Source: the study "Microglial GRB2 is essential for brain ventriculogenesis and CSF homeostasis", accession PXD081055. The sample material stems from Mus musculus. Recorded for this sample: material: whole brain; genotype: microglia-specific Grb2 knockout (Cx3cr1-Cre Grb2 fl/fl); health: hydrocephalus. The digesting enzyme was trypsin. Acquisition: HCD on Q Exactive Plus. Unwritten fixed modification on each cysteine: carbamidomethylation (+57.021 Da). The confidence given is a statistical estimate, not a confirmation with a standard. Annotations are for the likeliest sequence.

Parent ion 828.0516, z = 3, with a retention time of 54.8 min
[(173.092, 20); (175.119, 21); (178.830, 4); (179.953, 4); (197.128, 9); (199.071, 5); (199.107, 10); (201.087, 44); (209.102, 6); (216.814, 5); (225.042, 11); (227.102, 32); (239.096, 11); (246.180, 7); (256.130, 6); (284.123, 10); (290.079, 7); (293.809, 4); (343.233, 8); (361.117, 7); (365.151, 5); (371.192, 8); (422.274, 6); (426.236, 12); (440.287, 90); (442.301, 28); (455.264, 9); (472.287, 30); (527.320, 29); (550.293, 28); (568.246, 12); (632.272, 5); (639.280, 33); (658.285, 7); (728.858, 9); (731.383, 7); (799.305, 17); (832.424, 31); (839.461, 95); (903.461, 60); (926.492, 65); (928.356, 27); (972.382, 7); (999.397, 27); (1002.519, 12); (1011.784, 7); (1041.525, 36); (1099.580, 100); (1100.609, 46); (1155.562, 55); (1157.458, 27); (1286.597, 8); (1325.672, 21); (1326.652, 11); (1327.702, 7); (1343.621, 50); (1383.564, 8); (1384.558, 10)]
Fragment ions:
209.102 → b_2+
246.180 → y_2+
256.130 → internal TGP
284.123 → internal GPE
361.117 → internal ACE
365.151 → b_4-H2O+
442.301 → y_4+
550.293 → y_10++
568.246 → b_7+
639.280 → b_8+
658.285 → internal PVATCE
731.383 → y_6+
799.305 → b_9+
832.424 → y_7+
903.461 → y_8+
928.356 → b_10+
999.397 → b_11+
1002.519 → y_9+
1099.580 → y_10+
1157.458 → b_13+
1325.672 → y_12+
1383.564 → b_15+
1384.558 → b_15+ 13C
Rank 1: AHSSGGAACEATGPEPVATCEPVVK
Confidence: 99%
Lower-ranked matches: -
Modified residues: only the fixed ones; Elemental formula: C102H164N30O38S2; Monoisotopic mass: 2481.1264 Da; Share of listed intensity explained: 39%; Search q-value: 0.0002; From protein: 2',5'-phosphodiesterase 12 (Pde12, Q3TIU4); Residues: 99-123; Species: Mus musculus; Neutral mass: 2481.133 Da; Order taken from the database: A1-H2, S3-A7, T12-G13, P14-E15, C20-E21, P22-V23, V24-K25
Probable co-eluting peptide: AELGMNDSPSQSPPVK, 2+, precursor 828.90. Ions: b_2+ 201.087, y_3+ 343.233, b_4+ 371.192, y_4+ 440.287, y_5+ 527.320, y_8+ 839.461, y_9+ 926.492, y_10+ 1041.525, y_11+ 1155.562, y_12+ 1286.597, y_13+ 1343.621